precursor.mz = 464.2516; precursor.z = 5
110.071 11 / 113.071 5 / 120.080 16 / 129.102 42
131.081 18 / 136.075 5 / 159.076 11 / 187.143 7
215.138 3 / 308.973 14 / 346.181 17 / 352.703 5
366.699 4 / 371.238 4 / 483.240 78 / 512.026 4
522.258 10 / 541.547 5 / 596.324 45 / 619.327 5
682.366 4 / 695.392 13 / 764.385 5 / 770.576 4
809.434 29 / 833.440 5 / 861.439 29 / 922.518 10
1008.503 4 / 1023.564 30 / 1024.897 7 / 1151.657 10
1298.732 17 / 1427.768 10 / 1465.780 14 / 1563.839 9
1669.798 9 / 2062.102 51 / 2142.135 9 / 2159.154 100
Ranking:
* ASPHRMPLEFKTLNVLHNRG: 0.99
PTMs: none
Elemental formula: C102H165N33O27S
Explained intensity: 73%
Cleavages seen: 12 of 19
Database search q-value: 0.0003
Protein: CMP-N-acetylneuraminate-poly-alpha-2,8-sialyltransferase (ST8SIA4, Q6ZXC9)
Residues: 328-347
Observed mass: 2316.222 Da
Fragment matches: [(2159.154, "y18"), (483.240, "y4"), (2062.102, "y17"), (596.324, "y5"), (1023.564, "y9"), (809.434, "y7"), (131.081, "a2"), (346.181, "y3"), (1298.732, "y11"), (120.080, "F immonium"), (695.392, "y6"), (159.076, "b2"), (110.071, "H immonium"), (922.518, "y8"), (1427.768, "y12"), (1151.657, "y10"), (522.258, "internal PHRM"), (2142.135, "y18-NH3"), (187.143, "internal TL-CO"), (215.138, "internal TL")]

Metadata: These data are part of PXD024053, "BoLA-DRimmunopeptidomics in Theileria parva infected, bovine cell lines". The sample is from Bos taurus. No protease digestion was performed before the peptides were measured.